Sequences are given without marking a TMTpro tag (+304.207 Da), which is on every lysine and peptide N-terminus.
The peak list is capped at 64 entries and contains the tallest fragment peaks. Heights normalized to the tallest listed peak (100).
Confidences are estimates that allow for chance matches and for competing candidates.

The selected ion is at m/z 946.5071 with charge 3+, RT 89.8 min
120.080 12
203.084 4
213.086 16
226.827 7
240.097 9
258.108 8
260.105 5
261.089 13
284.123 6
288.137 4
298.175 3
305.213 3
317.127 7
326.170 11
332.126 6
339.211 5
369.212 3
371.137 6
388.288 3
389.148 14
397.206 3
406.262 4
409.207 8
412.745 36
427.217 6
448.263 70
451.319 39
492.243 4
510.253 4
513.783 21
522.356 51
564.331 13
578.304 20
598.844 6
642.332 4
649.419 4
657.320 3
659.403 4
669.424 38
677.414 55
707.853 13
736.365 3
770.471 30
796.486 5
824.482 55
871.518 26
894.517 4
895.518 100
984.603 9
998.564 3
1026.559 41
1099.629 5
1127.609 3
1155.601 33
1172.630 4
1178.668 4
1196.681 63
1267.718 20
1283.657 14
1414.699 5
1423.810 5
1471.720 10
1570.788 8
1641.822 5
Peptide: TGTLFAMEQMGVAPDLTTFAK (near certain)
Modified residues: only the fixed ones
Elemental formula: C115[13C]14H207N25[15N]4O37S2
Monoisotopic mass: 2836.5000 Da
Precursor error: -0.2 ppm
Matched intensity: 79%
Bonds covered: 19 of 20
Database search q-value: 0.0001
Order not fixed by the main ion series: G2-T3
Fragment annotation:
120.080 12 Imm-F
203.084 4 int AM
213.086 16 int PD
226.827 7 n/a
240.097 9 int EQ-H2O
258.108 8 int EQ
260.105 5 int QM
261.089 13 int ME
284.123 6 int APD
288.137 4 int MGV
298.175 3 n/a
305.213 3 tag ion
317.127 7 int QMG
326.170 11 int PDL
332.126 6 int AME
339.211 5 n/a
369.212 3 n/a
371.137 6 int MEQ-H2O
388.288 3 n/a
389.148 14 int MEQ
397.206 3 int APDL
406.262 4 b1
409.207 8 n/a
412.745 36 n/a
427.217 6 int PDLT
448.263 70 n/a
451.319 39 y1
492.243 4 n/a
510.253 4 n/a
513.783 21 n/a
522.356 51 y2
564.331 13 b3
578.304 20 n/a
598.844 6 y8²⁺
642.332 4 n/a
649.419 4 a4
657.320 3 n/a
659.403 4 b4-H2O
669.424 38 y3
677.414 55 b4
707.853 13 n/a
736.365 3 n/a
770.471 30 y4
796.486 5 a5
824.482 55 b5
871.518 26 y5
894.517 4 n/a
895.518 100 b6
984.603 9 y6
998.564 3 a7
1026.559 41 b7
1099.629 5 y7
1127.609 3 a8
1155.601 33 b8
1172.630 4 n/a
1178.668 4 y8-H2O
1196.681 63 y8
1267.718 20 y9
1283.657 14 b9
1414.699 5 b10
1423.810 5 y11
1471.720 10 b11
1570.788 8 b12
1641.822 5 b13

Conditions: Cleavage enzyme: trypsin. For these measurements the instrument was Orbitrap Fusion Lumos.